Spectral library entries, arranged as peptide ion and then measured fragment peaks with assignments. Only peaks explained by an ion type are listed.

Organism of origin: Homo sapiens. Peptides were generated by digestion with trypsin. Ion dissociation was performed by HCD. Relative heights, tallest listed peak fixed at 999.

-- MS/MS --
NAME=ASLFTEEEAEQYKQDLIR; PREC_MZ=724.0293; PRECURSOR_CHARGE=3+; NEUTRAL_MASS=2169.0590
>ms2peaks
173.128 -- 229 = int. SL-CO | 175.119 -- 369 = y1 | 201.123 -- 166 = int. SL | 254.149 -- 489 = b3-H2O | 259.091 -- 63 = int. EE |
272.159 -- 123 = b3 | 401.285 -- 214 = y3 | 516.312 -- 132 = y4 | 644.375 -- 235 = y5 | 696.859 -- 119 = y11++ |
752.369 -- 159 = y12-H2O++ | 761.379 -- 284 = y12++ | 761.887 -- 311 = y12++ iso1 | 772.458 -- 245 = y6 | 816.898 -- 73 = y13-H2O++ |
817.394 -- 149 = y13-NH3++ | 825.899 -- 380 = y13++ | 826.402 -- 467 = y13++ iso1 | 867.419 -- 226 = y14-H2O++ | 876.425 -- 999 = y14++ |
935.534 -- 229 = y7 | 941.443 -- 66 = y15-NH3++ | 949.958 -- 684 = y15++ | 1006.498 -- 164 = y16++ | 1063.588 -- 158 = y8 |
1192.623 -- 216 = y9
Estimated confidence: confident

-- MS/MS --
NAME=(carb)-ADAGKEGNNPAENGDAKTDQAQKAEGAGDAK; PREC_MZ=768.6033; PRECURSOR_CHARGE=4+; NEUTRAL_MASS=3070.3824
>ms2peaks
129.102 -- 824 = y1-H2O | 130.087 -- 116 = y1-NH3 | 141.102 -- 224 = int. PA-CO | 147.113 -- 298 = y1 | 159.077 -- 155 = int. DA-CO |
169.097 -- 199 = int. PA | 186.124 -- 172 = int. GK | 187.072 -- 320 = int. DA | 200.140 -- 183 = y2-H2O | 218.150 -- 999 = y2 |
230.077 -- 552 = b2 | 258.109 -- 141 = int. AEG | 273.120 -- 127 = a3 | 298.140 -- 243 = int. PAE | 301.115 -- 335 = b3 |
358.136 -- 139 = b4 | 390.199 -- 220 = y4 | 450.694 -- 366 = b9++ | 469.205 -- 120 = b5-NH3 | 518.257 -- 473 = y6 |
526.226 -- 132 = b11-NH3++ | 615.273 -- 119 = b6 | 629.289 -- 170 = y7-H2O | 647.300 -- 401 = y7 | 672.291 -- 111 = b7 |
695.335 -- 150 = y14++ | 718.337 -- 680 = y8 | 724.677 -- 229 = y22+++ | 725.008 -- 517 = y22+++ iso1 | 759.387 -- 138 = y15++ |
786.337 -- 518 = b8 | 794.901 -- 322 = y16++ | 846.434 -- 360 = y9 | 852.416 -- 116 = y17++ | 872.415 -- 113 = y18-NH3++ |
880.925 -- 420 = y18++ | 883.354 -- 435 = b9-NH3 | 900.381 -- 906 = b9 | 929.435 -- 249 = y19-NH3++ | 937.947 -- 231 = y19++ |
974.493 -- 138 = y10 | 993.958 -- 393 = y20-NH3++ | 1002.468 -- 337 = y20++ | 1002.962 -- 744 = y20++ iso1 | 1037.988 -- 128 = y21++ |
1045.527 -- 161 = y11 | 1086.513 -- 221 = y22++ | 1087.010 -- 516 = y22++ iso1 | 1173.596 -- 128 = y12 | 1288.613 -- 155 = y13 |
1389.662 -- 206 = y14
Estimated confidence: confident

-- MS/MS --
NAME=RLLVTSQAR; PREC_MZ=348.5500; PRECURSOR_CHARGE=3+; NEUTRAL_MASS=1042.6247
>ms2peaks
157.108 -- 20 = y1-H2O | 158.092 -- 18 = y1-NH3 | 161.092 -- 22 = int. TS-CO | 175.119 -- 180 = y1 | 189.087 -- 25 = int. TS |
201.123 -- 19 = int. VT | 229.130 -- 22 = y2-NH3 | 231.127 -- 16 = y4++ | 242.197 -- 19 = a2 | 246.155 -- 235 = y2 |
270.192 -- 184 = b2 | 283.193 -- 26 = b5-H2O++ | 292.199 -- 24 = b5++ | 342.544 -- 86 = precursor-H2O+++ | 355.281 -- 236 = a3 |
356.205 -- 29 = y3-H2O | 357.187 -- 89 = y3-NH3 | 366.252 -- 19 = b3-NH3 | 374.214 -- 275 = y3 | 383.276 -- 999 = b3 |
443.232 -- 25 = y4-H2O | 444.222 -- 48 = y4-NH3 | 454.349 -- 282 = a4 | 461.246 -- 611 = y4 | 482.344 -- 534 = b4 |
544.280 -- 52 = y5-H2O | 545.272 -- 46 = y5-NH3 | 562.293 -- 558 = y5 | 565.381 -- 86 = b5-H2O | 583.393 -- 58 = b5 |
661.356 -- 17 = y6
Estimated confidence: confident

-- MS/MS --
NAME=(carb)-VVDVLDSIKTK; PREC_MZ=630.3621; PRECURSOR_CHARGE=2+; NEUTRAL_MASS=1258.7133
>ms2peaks
115.087 -- 790 = a1 | 129.102 -- 292 = y1-H2O | 130.086 -- 39 = y1-NH3 | 143.081 -- 999 = b1 | 147.112 -- 85 = y1 |
173.128 -- 151 = int. SI-CO | 187.107 -- 97 = int. VD-CO | 201.123 -- 50 = int. SI | 215.102 -- 130 = int. VD | 242.150 -- 243 = b2 |
248.159 -- 137 = y2 | 314.170 -- 268 = int. VDV | 357.176 -- 522 = b3 | 376.256 -- 176 = y3 | 452.279 -- 51 = y8++ |
456.244 -- 192 = b4 | 509.789 -- 51 = y9++ | 559.326 -- 208 = y10++ | 576.368 -- 163 = y5 | 621.851 -- 89 = precursor-NH3++ |
691.397 -- 470 = y6 | 804.480 -- 627 = y7 | 903.551 -- 248 = y8 | 1000.562 -- 50 = y9-H2O | 1018.573 -- 621 = y9 |
1117.638 -- 319 = y10
Estimated confidence: confident

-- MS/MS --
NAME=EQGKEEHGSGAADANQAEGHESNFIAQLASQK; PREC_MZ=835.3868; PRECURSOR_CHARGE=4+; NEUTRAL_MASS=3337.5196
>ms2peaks
240.097 -- 190 = b2-H2O | 258.109 -- 132 = b2 | 362.203 -- 291 = y3 | 433.240 -- 246 = y4 | 439.193 -- 88 = b8-H2O++ |
482.711 -- 146 = b9-H2O++ | 546.325 -- 227 = y5 | 546.739 -- 85 = b11-H2O++ | 582.259 -- 87 = b12-H2O++ | 639.772 -- 278 = b13-H2O++ |
648.781 -- 80 = b13++ | 674.380 -- 199 = y6 | 675.291 -- 78 = b14-H2O++ | 741.313 -- 69 = b15++ | 745.420 -- 691 = y7 |
830.888 -- 542 = precursor-H2O++++ | 831.137 -- 999 = precursor-NH3++++ | 831.382 -- 754 = precursor-NH3++++ iso1 | 858.505 -- 239 = y8 | 865.417 -- 200 = y16++ |
923.087 -- 77 = y27+++ | 977.981 -- 72 = y18-NH3++ | 986.475 -- 206 = y18++ | 1022.000 -- 191 = y19++ | 1039.440 -- 68 = b10 |
1079.520 -- 164 = y20++ | 1115.023 -- 138 = y21++ | 1119.621 -- 85 = y10 | 1158.988 -- 172 = b23-NH3++ | 1179.049 -- 80 = y23++ |
1206.632 -- 260 = y11 | 1232.004 -- 281 = b24-H2O++ | 1251.077 -- 191 = y25++ | 1529.775 -- 82 = y14
Estimated confidence: confident